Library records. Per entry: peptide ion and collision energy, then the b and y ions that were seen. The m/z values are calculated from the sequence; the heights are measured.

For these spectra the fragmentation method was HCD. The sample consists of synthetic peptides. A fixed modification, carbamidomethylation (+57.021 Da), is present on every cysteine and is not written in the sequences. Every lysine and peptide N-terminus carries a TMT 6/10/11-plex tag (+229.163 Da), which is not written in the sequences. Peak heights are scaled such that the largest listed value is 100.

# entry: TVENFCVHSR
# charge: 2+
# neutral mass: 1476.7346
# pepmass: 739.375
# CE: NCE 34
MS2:
[175.119,100] (y1)
[262.151,28] (y2)
[331.218,89] (b1)
[399.210,28] (y3)
[430.286,47] (b2)
[559.329,55] (b3)
[608.803,52] (b8^2)
[652.319,42] (b9^2)
[658.309,22] (y5)
[673.372,58] (b4)
[820.440,34] (b5)
[919.420,55] (y7)
[980.471,70] (b6)
[1048.463,44] (y8)
[1079.539,75] (b7)
[1147.531,66] (y9)
[1303.630,32] (b9)

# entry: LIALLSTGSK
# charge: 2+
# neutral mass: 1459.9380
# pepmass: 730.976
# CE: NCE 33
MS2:
[343.254,100] (b1)
[376.276,20] (y1)
[456.338,81] (b2)
[463.308,13] (y2)
[520.329,35] (y3)
[527.375,68] (b3)
[621.377,31] (y4)
[640.460,69] (b4)
[708.409,73] (y5)
[753.544,43] (b5)
[821.493,40] (y6)
[840.576,13] (b6)
[934.577,20] (y7)
[941.623,3] (b7)
[998.645,2] (b8)
[1005.614,33] (y8)
[1085.677,3] (b9)
[1118.698,23] (y9)

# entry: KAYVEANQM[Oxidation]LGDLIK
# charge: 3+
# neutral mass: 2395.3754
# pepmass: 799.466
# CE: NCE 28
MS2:
[294.218,2] (b1^2)
[329.736,2] (b2^2)
[376.276,70] (y1)
[411.268,12] (b3^2)
[460.802,13] (b4^2)
[489.360,47] (y2)
[517.810,3] (y7^2)
[525.323,37] (b5^2)
[560.842,26] (b6^2)
[581.839,4] (y8^2)
[587.428,4] (b1)
[602.444,42] (y3)
[617.863,40] (b7^2)
[638.860,2] (y9^2)
[658.465,3] (b2)
[674.379,2] (y10^2)
[681.893,100] (b8^2)
[717.471,20] (y4)
[755.410,88] (b9^2)
[774.492,97] (y5)
[811.952,48] (b10^2)
[821.529,4] (b3)
[840.463,13] (b11^2)
[887.576,41] (y6)
[897.977,30] (b12^2)
[920.597,7] (b4)
[954.519,16] (b13^2)
[1011.061,7] (b14^2)
[1034.612,10] (y7)
[1049.640,9] (b5)
[1162.670,2] (y8)
[1234.720,8] (b7)
[1347.750,1] (y10)
[1362.778,3] (b8)
[1476.793,1] (y11)

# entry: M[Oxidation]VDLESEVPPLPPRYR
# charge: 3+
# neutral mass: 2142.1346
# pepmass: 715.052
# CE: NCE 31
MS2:
[175.119,11] (y1)
[344.698,10] (y5^2)
[377.206,3] (b1)
[449.767,5] (y7^2)
[476.274,2] (b2)
[498.293,100] (y8^2)
[547.827,21] (y9^2)
[591.301,10] (b3)
[612.348,2] (y10^2)
[655.864,15] (y11^2)
[688.389,21] (y5)
[704.385,10] (b4)
[776.928,25] (y13^2)
[801.473,2] (y6)
[833.428,13] (b5)
[834.441,8] (y14^2)
[883.975,4] (y15^2)
[898.526,21] (y7)
[903.487,5] (b14^2)
[920.460,7] (b6)
[985.019,5] (b15^2)
[995.578,43] (y8)
[1049.502,34] (b7)
[1148.571,24] (b8)

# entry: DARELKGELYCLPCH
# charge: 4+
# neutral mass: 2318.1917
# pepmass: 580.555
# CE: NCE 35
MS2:
[156.077,100] (y1)
[286.671,3] (b3^2)
[316.107,10] (y2)
[345.197,29] (b1)
[351.193,2] (b4^2)
[391.245,2] (b6^3)
[410.252,1] (b7^3)
[413.160,26] (y3)
[416.234,2] (b2)
[453.266,15] (b8^3)
[490.961,16] (b9^3)
[526.244,4] (y4)
[545.315,30] (b10^3)
[598.659,81] (b11^3)
[635.329,1] (y13^3)
[636.354,48] (b12^3)
[659.008,16] (y14^3)
[668.704,9] (b13^3)
[679.396,5] (b8^2)
[722.048,25] (b14^3)
[735.938,5] (b9^2)
[817.469,6] (b10^2)
[897.485,12] (b11^2)
[954.027,8] (b12^2)